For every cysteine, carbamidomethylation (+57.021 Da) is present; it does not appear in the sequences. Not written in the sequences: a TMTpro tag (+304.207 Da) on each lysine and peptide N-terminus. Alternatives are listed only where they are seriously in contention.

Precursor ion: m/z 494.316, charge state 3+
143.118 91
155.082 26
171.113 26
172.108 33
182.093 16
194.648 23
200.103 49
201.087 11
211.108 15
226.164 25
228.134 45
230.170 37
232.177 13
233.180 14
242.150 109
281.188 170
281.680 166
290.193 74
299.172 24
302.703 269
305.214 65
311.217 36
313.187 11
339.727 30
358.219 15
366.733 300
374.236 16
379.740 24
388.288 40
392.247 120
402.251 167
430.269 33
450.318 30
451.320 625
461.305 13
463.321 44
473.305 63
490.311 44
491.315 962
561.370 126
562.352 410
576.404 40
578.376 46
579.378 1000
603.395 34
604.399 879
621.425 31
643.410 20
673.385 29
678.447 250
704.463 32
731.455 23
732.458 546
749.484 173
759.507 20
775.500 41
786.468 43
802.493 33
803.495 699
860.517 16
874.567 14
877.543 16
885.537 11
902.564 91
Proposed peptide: SVLQAVQK
How sure: leaning, 80%
Alternatives: SVIQAVQK - doubtful, 15%
I/L variants: identical fragment masses.
Neutral mass: 1479.926 Da
Fragment ions, taking the likeliest candidate:
143.118 91 = int. AV-CO
155.082 26 = ?
171.113 26 = int. AV
172.108 33 = int. QA-CO
182.093 16 = ?
194.648 23 = ?
200.103 49 = int. QA
201.087 11 = ?
211.108 15 = ?
226.164 25 = y1++
228.134 45 = int. VQ
230.170 37 = ?
232.177 13 = ?
233.180 14 = ?
242.150 109 = int. LQ
281.188 170 = ?
281.680 166 = y2-NH3++
290.193 74 = y2++
299.172 24 = int. QAV
302.703 269 = ?
305.214 65 = cleaved tag
311.217 36 = ?
313.187 11 = int. LQA
339.727 30 = y3++
358.219 15 = ?
366.733 300 = y4-NH3++
374.236 16 = ?
379.740 24 = ?
388.288 40 = ?
392.247 120 = b1
402.251 167 = ?
430.269 33 = ?
450.318 30 = ?
451.320 625 = y1
461.305 13 = ?
463.321 44 = a2
473.305 63 = b2-H2O
490.311 44 = ?
491.315 962 = b2
561.370 126 = y2-H2O
562.352 410 = y2-NH3
576.404 40 = a3
578.376 46 = ?
579.378 1000 = y2
603.395 34 = ?
604.399 879 = b3
621.425 31 = ?
643.410 20 = ?
673.385 29 = ?
678.447 250 = y3
704.463 32 = a4
731.455 23 = ?
732.458 546 = b4
749.484 173 = y4
759.507 20 = ?
775.500 41 = a5
786.468 43 = b5-NH3
802.493 33 = ?
803.495 699 = b5
860.517 16 = y5-NH3
874.567 14 = a6
877.543 16 = y5
885.537 11 = b6-NH3
902.564 91 = b6

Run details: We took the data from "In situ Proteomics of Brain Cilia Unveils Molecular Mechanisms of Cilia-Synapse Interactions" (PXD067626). The sample was sourced from Mus musculus. The protease here was trypsin. The method of fragmentation was HCD.